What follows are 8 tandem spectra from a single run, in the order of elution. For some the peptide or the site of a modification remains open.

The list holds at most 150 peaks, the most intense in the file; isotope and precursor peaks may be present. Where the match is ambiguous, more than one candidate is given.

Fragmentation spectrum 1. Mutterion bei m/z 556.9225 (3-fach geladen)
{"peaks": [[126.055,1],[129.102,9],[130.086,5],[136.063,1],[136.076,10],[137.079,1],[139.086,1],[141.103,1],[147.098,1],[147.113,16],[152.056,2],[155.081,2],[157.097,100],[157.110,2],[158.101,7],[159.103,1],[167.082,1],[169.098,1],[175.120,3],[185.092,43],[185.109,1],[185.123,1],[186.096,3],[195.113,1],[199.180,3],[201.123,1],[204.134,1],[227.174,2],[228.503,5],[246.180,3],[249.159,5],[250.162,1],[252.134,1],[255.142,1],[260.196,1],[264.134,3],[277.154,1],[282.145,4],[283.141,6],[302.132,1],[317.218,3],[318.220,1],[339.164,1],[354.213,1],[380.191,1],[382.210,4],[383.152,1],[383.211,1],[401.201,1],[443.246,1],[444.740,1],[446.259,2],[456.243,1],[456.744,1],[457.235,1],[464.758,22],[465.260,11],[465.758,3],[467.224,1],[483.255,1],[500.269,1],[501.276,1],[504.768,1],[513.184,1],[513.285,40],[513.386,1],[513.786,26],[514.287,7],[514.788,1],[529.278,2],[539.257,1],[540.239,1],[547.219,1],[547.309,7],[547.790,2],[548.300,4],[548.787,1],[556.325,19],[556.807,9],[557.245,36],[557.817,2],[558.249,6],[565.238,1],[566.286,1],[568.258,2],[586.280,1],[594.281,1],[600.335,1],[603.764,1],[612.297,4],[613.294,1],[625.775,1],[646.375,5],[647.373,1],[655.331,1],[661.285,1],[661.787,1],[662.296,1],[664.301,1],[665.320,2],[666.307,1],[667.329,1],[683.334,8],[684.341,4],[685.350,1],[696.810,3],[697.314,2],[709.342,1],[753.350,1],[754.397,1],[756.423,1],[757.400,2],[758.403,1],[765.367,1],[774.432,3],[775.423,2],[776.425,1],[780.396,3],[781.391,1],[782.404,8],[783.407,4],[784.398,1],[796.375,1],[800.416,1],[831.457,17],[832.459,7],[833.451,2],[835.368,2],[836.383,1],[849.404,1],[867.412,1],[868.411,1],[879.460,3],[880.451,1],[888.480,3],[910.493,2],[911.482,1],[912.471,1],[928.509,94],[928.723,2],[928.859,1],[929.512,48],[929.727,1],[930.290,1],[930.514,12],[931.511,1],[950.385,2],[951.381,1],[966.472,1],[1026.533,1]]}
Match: YLAADK(cam)DGNVTC(cam)ER
Match confidence: 35%
Could also be: anything else, 65%
Observed mass: 1667.746 Da
Peak annotations: 136.076 = immonium Y, 137.079 = immonium Y M+1, 175.120 = y1, 249.159 = a2, 250.162 = a2 M+1, 277.154 = b2, 547.219 = y4-H2O, 565.238 = y4, 568.258 = y9 2+, 594.281 = b11-H2O 2+, 625.775 = y10 2+, 661.285 = y11 2+, 661.787 = y11 2+ M+1, 664.301 = y5, 696.810 = y12 2+, 697.314 = y12 2+ M+1, 753.350 = y13 2+, 835.368 = y7, 950.385 = y8, 951.381 = y8 M+1

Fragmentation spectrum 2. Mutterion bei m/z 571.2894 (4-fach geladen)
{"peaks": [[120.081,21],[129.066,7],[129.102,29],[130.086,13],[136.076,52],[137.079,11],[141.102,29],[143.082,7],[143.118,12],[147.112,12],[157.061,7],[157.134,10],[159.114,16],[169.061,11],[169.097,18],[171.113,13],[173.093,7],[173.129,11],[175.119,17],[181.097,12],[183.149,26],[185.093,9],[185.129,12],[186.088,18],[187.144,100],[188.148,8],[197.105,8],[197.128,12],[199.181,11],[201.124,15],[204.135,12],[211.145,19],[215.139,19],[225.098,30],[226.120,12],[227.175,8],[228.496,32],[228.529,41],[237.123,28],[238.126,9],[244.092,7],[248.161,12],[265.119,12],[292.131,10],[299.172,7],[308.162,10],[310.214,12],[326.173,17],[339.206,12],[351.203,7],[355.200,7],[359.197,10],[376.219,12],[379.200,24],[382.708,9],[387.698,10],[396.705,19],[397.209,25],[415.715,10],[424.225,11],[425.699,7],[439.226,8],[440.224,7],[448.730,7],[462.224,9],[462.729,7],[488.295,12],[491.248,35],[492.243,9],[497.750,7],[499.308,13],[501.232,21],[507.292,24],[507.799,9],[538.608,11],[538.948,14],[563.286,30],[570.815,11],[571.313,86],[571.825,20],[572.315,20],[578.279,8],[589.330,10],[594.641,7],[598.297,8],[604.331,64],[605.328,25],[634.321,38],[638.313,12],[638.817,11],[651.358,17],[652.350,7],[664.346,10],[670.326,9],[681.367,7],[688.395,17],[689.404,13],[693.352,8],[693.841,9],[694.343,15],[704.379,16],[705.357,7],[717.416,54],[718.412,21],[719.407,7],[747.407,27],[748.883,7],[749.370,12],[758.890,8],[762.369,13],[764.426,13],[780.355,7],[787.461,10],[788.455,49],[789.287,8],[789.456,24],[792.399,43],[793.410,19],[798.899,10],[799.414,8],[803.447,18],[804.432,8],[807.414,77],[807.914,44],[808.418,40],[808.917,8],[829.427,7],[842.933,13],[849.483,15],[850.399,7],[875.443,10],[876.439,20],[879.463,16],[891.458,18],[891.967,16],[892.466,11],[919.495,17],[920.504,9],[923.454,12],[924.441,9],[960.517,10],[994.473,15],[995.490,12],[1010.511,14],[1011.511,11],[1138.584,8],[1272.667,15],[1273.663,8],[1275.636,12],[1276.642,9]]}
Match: LGQSDPAPLQHQMDIYQK(cam)R
Match confidence: 75%
Could also be: anything else, 25%
Observed mass: 2281.128 Da
Peak annotations: 136.076 = immonium Y, 137.079 = immonium Y M+1, 143.118 = a2, 171.113 = b2, 175.119 = y1, 299.172 = b3, 488.295 = y3, 501.232 = b5, 507.292 = int. PAPLQ, 538.608 = y12 3+, 594.641 = y14 3+, 638.313 = y9 2+, 638.817 = y9 2+ M+1, 651.358 = y4, 693.841 = y10-NH3 2+, 694.343 = y10-NH3 2+ M+1, 747.407 = y5-NH3, 758.890 = y11 2+, 798.899 = y12-NH3 2+, 807.414 = y12 2+, 807.914 = y12 2+ M+1, 808.418 = y12 2+ M+2, 808.917 = y12 2+ M+3, 842.933 = y13 2+, 879.463 = b9, 891.458 = y14 2+, 891.967 = y14 2+ M+1, 892.466 = y14 2+ M+2, 1010.511 = y7, 1011.511 = y7 M+1, 1275.636 = y9, 1276.642 = y9 M+1

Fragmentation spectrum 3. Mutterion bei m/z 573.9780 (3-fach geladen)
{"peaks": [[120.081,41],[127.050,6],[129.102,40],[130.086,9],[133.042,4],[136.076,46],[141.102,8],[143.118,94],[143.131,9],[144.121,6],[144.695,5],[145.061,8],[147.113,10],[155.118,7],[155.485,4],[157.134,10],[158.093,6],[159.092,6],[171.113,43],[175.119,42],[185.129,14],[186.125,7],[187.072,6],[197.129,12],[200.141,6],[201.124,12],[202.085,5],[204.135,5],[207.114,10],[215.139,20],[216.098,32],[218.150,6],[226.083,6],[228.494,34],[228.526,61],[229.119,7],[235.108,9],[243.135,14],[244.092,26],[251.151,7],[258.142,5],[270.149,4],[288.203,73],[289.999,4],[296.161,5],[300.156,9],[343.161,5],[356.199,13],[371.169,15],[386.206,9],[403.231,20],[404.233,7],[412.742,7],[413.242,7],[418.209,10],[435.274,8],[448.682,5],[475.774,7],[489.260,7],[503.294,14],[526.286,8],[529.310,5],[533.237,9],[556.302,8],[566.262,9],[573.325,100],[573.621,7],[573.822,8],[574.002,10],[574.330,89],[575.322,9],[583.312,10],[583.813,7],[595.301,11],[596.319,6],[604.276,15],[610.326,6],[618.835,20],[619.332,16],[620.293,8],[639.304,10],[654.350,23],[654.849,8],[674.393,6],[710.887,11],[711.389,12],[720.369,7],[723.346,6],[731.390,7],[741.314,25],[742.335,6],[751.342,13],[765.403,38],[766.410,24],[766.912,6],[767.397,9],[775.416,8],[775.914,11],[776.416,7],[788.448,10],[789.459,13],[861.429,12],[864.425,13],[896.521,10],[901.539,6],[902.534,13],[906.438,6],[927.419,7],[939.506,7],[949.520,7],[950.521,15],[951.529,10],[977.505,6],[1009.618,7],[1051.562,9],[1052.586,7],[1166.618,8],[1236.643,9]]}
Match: AVELAANTK(cam)GIC(cam)FIR
Match confidence: 75%
Could also be: anything else, 25%
Observed mass: 1718.912 Da
Peak annotations: 120.081 = immonium F, 133.042 = immonium C(cam), 143.118 = a2, 144.121 = a2 M+1, 158.093 = y1-NH3, 171.113 = b2, 175.119 = y1, 288.203 = y2, 300.156 = b3, 413.242 = b4, 435.274 = y3, 475.774 = y7 2+, 526.286 = y8 2+, 583.312 = y9 2+, 583.813 = y9 2+ M+1, 595.301 = y4, 610.326 = y10-NH3 2+, 618.835 = y10 2+, 619.332 = y10 2+ M+1, 654.350 = y11 2+, 654.849 = y11 2+ M+1, 710.887 = y12 2+, 711.389 = y12 2+ M+1, 765.403 = y6, 766.410 = y6 M+1, 775.416 = y13 2+, 775.914 = y13 2+ M+1, 776.416 = y13 2+ M+2, 950.521 = y7, 951.529 = y7 M+1, 1051.562 = y8, 1236.643 = y10

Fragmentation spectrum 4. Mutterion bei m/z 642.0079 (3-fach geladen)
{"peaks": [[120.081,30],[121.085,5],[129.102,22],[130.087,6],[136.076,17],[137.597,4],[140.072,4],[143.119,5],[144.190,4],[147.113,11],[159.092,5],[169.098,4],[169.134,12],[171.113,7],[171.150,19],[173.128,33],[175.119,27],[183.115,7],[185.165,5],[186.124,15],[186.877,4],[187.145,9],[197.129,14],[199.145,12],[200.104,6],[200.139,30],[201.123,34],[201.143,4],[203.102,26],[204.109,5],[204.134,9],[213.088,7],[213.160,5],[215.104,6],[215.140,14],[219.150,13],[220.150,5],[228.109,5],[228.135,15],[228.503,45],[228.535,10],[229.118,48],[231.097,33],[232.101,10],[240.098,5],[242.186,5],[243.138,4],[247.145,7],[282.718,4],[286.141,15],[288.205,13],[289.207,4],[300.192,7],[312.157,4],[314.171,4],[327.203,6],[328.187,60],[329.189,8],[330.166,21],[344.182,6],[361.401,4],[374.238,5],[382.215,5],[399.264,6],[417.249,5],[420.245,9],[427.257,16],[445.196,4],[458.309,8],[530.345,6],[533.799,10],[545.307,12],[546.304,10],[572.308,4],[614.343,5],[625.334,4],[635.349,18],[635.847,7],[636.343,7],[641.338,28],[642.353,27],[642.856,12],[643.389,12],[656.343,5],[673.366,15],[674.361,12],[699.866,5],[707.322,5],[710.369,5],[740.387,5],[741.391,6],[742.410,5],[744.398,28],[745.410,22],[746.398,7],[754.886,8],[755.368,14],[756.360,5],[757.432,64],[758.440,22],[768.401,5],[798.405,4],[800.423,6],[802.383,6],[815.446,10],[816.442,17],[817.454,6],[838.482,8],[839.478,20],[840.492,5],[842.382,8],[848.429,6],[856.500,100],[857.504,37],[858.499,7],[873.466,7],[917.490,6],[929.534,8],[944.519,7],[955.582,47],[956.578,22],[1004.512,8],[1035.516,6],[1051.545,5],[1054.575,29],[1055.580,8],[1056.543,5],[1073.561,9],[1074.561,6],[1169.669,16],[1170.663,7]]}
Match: TVEIPDPVEAGEEVK(cam)VR
Match confidence: 20%
Could also be: TVEIPDPVEAGE(cam)EVKVR, 10%; TVEIPDPVEAGEE(cam)VKVR, 10%; anything else, 60%
Positional isomers that this scan does not fully resolve.
Observed mass: 1923.002 Da
Peak annotations, assuming the first: 137.597 = y2 2+, 173.128 = a2, 175.119 = y1, 183.115 = b2-H2O, 201.123 = b2, 312.157 = b3-H2O, 330.166 = b3, 635.349 = y11 2+, 635.847 = y11 2+ M+1, 636.343 = y11 2+ M+2, 741.391 = y13 2+, 816.442 = y6, 873.466 = y7, 944.519 = y8, 1051.545 = b10, 1056.543 = y9-NH3, 1073.561 = y9, 1074.561 = y9 M+1

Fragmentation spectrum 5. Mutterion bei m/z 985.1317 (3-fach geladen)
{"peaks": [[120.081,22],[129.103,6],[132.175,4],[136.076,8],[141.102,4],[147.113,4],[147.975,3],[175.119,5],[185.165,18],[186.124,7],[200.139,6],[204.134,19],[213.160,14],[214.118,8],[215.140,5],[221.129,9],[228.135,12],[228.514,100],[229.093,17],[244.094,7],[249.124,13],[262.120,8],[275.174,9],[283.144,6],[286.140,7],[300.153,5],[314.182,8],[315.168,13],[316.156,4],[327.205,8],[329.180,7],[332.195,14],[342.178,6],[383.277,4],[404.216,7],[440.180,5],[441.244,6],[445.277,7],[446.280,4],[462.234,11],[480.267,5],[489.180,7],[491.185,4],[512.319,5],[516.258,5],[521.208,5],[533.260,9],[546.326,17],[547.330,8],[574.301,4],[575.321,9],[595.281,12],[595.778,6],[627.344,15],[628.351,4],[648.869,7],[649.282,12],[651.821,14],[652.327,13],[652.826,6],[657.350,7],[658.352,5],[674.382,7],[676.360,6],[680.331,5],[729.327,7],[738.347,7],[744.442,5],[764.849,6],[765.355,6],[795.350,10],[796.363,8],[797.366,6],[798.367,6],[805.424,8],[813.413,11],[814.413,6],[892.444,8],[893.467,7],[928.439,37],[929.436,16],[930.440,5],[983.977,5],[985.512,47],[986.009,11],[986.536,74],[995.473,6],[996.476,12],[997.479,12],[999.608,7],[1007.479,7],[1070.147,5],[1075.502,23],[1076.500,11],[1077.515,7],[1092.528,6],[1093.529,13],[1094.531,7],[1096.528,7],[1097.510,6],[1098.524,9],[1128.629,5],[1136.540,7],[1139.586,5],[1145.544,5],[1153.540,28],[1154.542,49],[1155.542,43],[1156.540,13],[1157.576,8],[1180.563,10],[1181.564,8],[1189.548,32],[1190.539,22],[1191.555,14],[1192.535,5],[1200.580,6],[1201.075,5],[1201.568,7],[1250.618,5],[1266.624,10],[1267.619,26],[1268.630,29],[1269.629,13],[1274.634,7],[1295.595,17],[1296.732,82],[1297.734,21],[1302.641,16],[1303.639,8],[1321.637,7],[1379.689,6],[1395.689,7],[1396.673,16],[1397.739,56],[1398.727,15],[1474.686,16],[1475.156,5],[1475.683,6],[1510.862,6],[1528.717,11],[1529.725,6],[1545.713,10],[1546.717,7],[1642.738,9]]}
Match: unknown
Observed mass: 2952.373 Da

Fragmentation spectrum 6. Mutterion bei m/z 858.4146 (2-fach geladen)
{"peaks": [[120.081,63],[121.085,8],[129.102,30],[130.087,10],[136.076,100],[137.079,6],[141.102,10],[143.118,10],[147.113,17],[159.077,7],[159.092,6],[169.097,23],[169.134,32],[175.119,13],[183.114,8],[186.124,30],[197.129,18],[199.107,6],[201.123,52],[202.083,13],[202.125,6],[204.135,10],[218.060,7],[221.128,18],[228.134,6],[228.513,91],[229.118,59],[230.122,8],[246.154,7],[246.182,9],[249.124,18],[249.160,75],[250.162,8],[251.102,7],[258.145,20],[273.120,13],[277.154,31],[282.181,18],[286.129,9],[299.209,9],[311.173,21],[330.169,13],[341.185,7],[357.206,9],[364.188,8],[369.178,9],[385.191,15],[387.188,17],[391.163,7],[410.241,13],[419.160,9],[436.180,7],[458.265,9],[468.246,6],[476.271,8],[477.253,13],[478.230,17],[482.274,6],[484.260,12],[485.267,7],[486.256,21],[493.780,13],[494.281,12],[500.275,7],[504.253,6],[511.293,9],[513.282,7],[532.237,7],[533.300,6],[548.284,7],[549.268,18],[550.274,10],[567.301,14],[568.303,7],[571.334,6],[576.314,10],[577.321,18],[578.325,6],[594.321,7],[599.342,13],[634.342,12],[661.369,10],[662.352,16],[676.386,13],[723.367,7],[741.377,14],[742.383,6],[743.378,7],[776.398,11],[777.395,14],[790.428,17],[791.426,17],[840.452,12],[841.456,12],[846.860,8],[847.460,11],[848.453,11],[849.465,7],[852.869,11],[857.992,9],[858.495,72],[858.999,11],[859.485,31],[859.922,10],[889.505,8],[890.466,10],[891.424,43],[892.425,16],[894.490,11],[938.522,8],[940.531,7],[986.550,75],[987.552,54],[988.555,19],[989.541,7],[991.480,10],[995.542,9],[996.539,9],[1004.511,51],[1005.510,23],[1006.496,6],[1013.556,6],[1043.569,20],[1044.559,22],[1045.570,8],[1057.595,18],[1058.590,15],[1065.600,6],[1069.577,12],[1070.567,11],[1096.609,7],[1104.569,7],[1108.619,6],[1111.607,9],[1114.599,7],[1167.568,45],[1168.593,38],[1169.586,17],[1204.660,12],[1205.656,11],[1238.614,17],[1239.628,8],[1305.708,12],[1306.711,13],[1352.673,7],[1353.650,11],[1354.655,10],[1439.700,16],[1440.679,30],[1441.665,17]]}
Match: LYSNAYLN(deam)DLAGC(cam)IK
Match confidence: 98%
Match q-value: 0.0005
Observed mass: 1714.815 Da
Peak annotations: 129.102 = y1-H2O, 130.087 = y1-NH3, 136.076 = immonium Y, 137.079 = immonium Y M+1, 147.113 = y1, 249.160 = a2, 250.162 = a2 M+1, 273.120 = int. SNA, 277.154 = b2, 364.188 = b3, 436.180 = int. YSNA, 477.253 = y4, 478.230 = b4, 532.237 = b5-NH3, 548.284 = y5, 549.268 = b5, 550.274 = b5 M+1, 661.369 = y6, 776.398 = y7, 891.424 = y8, 892.425 = y8 M+1, 1004.511 = y9, 1005.510 = y9 M+1, 1167.568 = y10, 1238.614 = y11, 1352.673 = y12, 1439.700 = y13

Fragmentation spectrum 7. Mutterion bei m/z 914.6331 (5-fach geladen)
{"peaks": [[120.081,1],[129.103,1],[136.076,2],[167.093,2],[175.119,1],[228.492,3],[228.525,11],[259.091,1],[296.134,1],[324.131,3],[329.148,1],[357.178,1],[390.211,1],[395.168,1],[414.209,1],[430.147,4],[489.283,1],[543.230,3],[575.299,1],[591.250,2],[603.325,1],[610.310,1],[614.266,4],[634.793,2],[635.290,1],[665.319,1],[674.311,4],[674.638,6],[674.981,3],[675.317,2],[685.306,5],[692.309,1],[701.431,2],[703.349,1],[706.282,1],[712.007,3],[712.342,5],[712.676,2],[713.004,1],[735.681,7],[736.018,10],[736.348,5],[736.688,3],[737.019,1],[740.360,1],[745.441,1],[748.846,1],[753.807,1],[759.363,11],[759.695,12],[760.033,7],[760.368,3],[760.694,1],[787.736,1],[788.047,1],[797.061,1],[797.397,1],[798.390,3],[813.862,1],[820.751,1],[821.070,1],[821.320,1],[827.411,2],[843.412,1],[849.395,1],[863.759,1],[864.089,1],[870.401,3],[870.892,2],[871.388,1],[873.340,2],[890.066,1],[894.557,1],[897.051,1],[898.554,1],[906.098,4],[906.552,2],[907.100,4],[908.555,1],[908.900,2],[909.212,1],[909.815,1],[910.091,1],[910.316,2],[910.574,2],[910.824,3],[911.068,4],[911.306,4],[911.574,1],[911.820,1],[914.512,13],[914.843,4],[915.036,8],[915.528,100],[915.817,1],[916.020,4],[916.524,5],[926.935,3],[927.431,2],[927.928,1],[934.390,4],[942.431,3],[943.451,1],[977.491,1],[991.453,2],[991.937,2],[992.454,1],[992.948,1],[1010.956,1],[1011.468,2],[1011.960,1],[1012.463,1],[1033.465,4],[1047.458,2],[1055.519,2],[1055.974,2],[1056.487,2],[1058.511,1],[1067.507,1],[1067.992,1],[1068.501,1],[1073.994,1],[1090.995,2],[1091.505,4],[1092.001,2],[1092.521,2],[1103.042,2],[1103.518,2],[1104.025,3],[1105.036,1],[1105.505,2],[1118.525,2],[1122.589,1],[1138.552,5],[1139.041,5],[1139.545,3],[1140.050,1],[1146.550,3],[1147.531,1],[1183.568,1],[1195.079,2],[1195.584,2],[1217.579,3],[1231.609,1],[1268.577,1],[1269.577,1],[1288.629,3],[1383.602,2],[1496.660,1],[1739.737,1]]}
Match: H(cam)EAFESDLAAHQDRVEQIAAIAQELNELDYYDSHNVNTR
Match confidence: 25%
Could also be: (cam)-HEAFESDLAAHQDRVEQIAAIAQELNELDYYDSHNVNTR, 25%; HE(cam)AFESDLAAHQDRVEQIAAIAQELNELDYYDSHNVNTR, 15%; HEAFESD(cam)LAAHQDRVEQIAAIAQELNELDYYDSHNVNTR, 5%; anything else, 30%
Positional isomers that this scan does not fully resolve.
Observed mass: 4568.129 Da
Peak annotations, assuming the first: 120.081 = immonium F, 136.076 = immonium Y, 167.093 = a1, 175.119 = y1, 296.134 = a2, 324.131 = b2, 329.148 = int. AQE, 357.178 = int. VEQ, 390.211 = y3, 395.168 = b3, 414.209 = y7 2+, 489.283 = y4, 603.325 = y5, 634.793 = y10 2+, 635.290 = y10 2+ M+1, 674.311 = b17 3+, 692.309 = y11 2+, 712.007 = b18 3+, 712.342 = b18 3+ M+1, 712.676 = b18 3+ M+2, 735.681 = b19 3+, 736.018 = b19 3+ M+1, 736.348 = b19 3+ M+2, 736.688 = b19 3+ M+3, 748.846 = y12 2+, 759.363 = b20 3+, 759.695 = b20 3+ M+1, 760.033 = b20 3+ M+2, 760.368 = b20 3+ M+3, 797.061 = b21 3+, 797.397 = b21 3+ M+1, 820.751 = b22 3+, 827.411 = y7, 870.401 = y14 2+, 873.340 = b7, 926.935 = y15 2+, 927.431 = y15 2+ M+1, 927.928 = y15 2+ M+2, 942.431 = y8, 991.453 = y16 2+, 1010.956 = b17 2+, 1058.511 = b18-H2O 2+, 1067.507 = b18 2+, 1090.995 = y18 2+, 1091.505 = y18 2+ M+1, 1092.001 = y18 2+ M+2, 1103.042 = b19 2+, 1105.505 = y9, 1138.552 = b20 2+, 1147.531 = y19 2+, 1195.079 = b21 2+, 1195.584 = b21 2+ M+1, 1268.577 = y10, 1269.577 = y10 M+1, 1383.602 = y11, 1496.660 = y12, 1739.737 = y14

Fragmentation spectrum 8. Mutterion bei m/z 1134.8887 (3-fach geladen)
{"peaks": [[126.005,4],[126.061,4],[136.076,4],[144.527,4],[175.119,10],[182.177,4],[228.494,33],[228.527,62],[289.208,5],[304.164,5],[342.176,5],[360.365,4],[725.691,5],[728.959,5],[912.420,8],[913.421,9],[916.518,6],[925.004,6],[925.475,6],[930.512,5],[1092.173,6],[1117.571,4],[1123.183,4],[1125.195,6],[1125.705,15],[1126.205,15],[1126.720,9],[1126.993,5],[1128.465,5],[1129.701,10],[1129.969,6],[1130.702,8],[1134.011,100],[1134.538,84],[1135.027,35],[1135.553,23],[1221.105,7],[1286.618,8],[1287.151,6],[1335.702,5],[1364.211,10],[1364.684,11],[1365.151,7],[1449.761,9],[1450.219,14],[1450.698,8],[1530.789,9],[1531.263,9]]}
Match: QAAAYGLGVMAQ(deam)YGGDNYRPFC(cam)TEALPLLVR
Match confidence: 25%
Could also be: QAAAYGLGVMAQYGGDN(deam)YRPFC(cam)TEALPLLVR, 25%; anything else, 50%
Positional isomers that this scan does not fully resolve.
Observed mass: 3401.644 Da
Peak annotations, assuming the first: 136.076 = immonium Y, 175.119 = y1, 342.176 = b4, 925.004 = y15 2+, 1221.105 = y21 2+, 1286.618 = y22 2+, 1364.684 = y24 2+, 1531.263 = y27 2+

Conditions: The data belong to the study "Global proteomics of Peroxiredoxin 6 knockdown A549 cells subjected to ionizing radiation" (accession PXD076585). Biological source: Homo sapiens. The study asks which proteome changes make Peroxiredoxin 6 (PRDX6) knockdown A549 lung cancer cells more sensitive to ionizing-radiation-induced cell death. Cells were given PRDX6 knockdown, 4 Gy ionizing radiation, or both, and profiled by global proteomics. Sample details: strain: A549; material: cells. Proteins were proteolysed with trypsin. Acquisition: HCD on Orbitrap Exploris 480.